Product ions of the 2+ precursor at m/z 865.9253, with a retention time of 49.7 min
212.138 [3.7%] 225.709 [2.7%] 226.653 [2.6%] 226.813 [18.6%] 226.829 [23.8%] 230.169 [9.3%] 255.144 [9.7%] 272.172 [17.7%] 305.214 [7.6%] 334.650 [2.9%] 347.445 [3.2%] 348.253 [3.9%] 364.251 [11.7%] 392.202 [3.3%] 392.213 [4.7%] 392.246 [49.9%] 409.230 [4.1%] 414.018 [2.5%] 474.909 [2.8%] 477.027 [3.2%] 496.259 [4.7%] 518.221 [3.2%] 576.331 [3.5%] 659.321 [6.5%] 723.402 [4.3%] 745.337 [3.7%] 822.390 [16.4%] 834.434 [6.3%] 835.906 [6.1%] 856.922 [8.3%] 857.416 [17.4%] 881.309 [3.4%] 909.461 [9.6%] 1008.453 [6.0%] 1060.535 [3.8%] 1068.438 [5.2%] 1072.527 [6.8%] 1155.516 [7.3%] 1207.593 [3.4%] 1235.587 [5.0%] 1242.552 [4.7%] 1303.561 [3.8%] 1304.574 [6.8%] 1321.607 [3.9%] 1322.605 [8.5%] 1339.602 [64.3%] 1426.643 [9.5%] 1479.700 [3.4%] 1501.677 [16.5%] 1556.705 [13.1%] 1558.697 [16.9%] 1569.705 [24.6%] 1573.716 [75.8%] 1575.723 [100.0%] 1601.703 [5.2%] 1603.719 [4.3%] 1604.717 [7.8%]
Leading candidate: (tmtpro)-SPSFGEYYSHPR
Confidence in the match: 99%
Molecular formula: C73[13C]7H112N18[15N]2O23
Share of listed intensity explained: 42%
Order not shown by the fragments: G5-E6, P11-R12
Annotation: 255.144 y2-NH3; 272.172 y2; 305.214 intact tag; 364.251 a1; 392.202 y3-NH3; 392.246 b1; 409.230 y3; 496.259 y4; 518.221 int PSFGE; 576.331 b3; 659.321 y5; 723.402 b4; 822.390 y6; 856.922 p-H2O^2; 857.416 p-NH3^2; 909.461 b6; 1008.453 y8; 1072.527 b7; 1155.516 y9; 1207.593 a8; 1235.587 b8; 1242.552 y10; 1321.607 y11-H2O; 1322.605 b9; 1339.602 y11

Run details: Digest: trypsin. Spectrometer: Orbitrap Fusion Lumos.